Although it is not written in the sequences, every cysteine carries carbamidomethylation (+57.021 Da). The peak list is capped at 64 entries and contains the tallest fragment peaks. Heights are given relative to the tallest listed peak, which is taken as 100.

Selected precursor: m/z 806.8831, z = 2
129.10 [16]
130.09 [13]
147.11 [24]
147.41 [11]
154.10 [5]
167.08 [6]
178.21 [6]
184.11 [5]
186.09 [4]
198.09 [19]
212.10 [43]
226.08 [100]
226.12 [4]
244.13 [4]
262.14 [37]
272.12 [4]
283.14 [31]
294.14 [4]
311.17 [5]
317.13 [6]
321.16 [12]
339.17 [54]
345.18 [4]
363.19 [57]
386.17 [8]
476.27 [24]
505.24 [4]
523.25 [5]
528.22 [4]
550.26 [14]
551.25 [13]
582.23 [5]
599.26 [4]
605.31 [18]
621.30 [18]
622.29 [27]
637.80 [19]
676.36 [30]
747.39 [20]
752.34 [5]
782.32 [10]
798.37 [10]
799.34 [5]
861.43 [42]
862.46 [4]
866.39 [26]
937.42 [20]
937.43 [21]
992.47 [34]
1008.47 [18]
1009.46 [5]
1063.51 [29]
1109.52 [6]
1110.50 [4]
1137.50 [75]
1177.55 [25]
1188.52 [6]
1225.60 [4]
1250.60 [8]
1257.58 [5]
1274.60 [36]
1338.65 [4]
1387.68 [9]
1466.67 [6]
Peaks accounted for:
- 226.08: b2
- 1137.50: b11
- 363.19: y3
- 339.17: b3
- 212.10: int PN
- 861.43: y8
- 262.14: y2
- 1274.60: y12
- 992.47: y9
- 283.14: int PNA
- 676.36: y6
- 1063.51: y10
- 866.39: b8
- 1177.55: y11
- 476.27: y4
- 147.11: y1
- 937.42: b9
- 747.39: y7
- 198.09: a2
- 637.80: y12++
- 605.31: y5
- 621.30: b6
- 129.10: y1-H2O
- 550.26: b5
- 130.09: y1-NH3
- 321.16: b3-H2O
- 798.37: precursor-NH3++
- 1387.68: y13
- 386.17: int NAAE
- 1466.67: b14
- 317.13: int NAM
- 523.25: y10-H2O++
- 184.11: int PN-CO
- 752.34: b7
- 311.17: a3
- 1257.58: y12-NH3
- 599.26: int PNAMNA
- 244.13: y2-H2O
- 186.09: int NA
- 528.22: int PNAMN
- 345.18: y3-H2O
- 272.12: int AAE
Leading candidate: QD[Dehydrated]LPNAMNAAEITDK
Posterior probability: 0.85
Other possibilities: -
Precursor error: -2.9 ppm
Explained intensity: 84%
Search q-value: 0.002
Neutral mass: 1611.752 Da
Stretches of unproven order: Q1-D2

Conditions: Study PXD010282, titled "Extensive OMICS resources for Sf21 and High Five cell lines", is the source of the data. The study covers Spodoptera frugiperda and Trichoplusia ni. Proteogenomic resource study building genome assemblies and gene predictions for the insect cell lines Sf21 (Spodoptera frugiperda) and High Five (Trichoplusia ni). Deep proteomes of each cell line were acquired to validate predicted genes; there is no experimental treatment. Experimental condition: strain: High Five; material: cells; extract: tryptic peptides, high pH reversed-phase prefractionated; method: MaxQuant Andromeda peak list, HCD FTMS. Peptides were generated by digestion with trypsin. The software merged each recognised isotope cluster into one peak at charge 1.